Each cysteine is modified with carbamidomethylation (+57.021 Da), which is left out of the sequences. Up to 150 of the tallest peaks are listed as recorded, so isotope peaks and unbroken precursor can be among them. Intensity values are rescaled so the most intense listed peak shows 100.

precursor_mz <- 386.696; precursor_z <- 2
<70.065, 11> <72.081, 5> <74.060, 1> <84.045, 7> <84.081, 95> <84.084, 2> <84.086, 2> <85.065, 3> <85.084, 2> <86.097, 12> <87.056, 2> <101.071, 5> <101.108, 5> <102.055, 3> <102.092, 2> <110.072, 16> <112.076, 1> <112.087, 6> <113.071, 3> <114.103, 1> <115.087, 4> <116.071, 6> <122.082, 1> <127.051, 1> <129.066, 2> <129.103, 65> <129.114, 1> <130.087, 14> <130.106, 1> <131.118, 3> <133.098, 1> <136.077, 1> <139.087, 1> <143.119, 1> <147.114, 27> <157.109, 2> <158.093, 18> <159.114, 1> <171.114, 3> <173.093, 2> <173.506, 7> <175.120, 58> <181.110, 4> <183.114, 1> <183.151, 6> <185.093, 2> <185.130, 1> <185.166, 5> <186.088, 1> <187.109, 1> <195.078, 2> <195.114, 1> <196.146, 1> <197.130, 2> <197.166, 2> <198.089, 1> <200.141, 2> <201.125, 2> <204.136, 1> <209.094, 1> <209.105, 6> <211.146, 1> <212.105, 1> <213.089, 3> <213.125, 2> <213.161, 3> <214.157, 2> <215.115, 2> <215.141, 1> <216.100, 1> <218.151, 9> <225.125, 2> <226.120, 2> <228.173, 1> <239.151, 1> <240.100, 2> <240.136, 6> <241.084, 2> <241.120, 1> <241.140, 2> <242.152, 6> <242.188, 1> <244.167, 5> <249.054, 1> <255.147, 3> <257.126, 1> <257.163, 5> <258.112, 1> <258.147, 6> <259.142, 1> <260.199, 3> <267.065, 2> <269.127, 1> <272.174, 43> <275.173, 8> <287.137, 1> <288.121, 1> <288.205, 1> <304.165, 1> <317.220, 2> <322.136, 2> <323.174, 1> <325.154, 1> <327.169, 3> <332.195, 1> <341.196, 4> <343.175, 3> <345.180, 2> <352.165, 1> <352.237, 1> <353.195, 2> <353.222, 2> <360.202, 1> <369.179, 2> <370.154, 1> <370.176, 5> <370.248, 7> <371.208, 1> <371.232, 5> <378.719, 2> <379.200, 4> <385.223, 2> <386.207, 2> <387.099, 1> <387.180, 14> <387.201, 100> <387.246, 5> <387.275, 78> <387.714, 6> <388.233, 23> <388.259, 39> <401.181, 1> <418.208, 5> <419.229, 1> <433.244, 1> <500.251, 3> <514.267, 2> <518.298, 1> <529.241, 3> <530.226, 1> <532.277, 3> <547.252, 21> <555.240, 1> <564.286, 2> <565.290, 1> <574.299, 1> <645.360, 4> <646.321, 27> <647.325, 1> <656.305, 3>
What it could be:
1. HAMTNAK	0.98
Calculated mass: 771.3698 Da
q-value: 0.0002
Species: Saccharomyces cerevisiae
Order taken from the database: H1-A2
Interpreted peaks: y1 147.114; y2 218.151; y3 332.195; y4 433.244; y5 564.286; b2 209.105; b5 555.240; y1-H2O 129.103; y1-NH3 130.087; y2-H2O 200.141; y2-NH3 201.125; b3-H2O 322.136; a2 181.110; imm(T) 74.060; imm(K-NH3) 84.081; imm(N) 87.056; imm(K) 101.108; imm(H) 110.072; y1-H2O isotope 130.106; y5 isotope 565.290

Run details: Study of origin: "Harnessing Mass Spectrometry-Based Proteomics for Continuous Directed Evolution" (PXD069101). The sample under study is from Saccharomyces cerevisiae. The sample: method: nano C18 LC, Orbitrap Fusion DDA, label-free. Cleavage enzyme: trypsin. These are HCD spectra.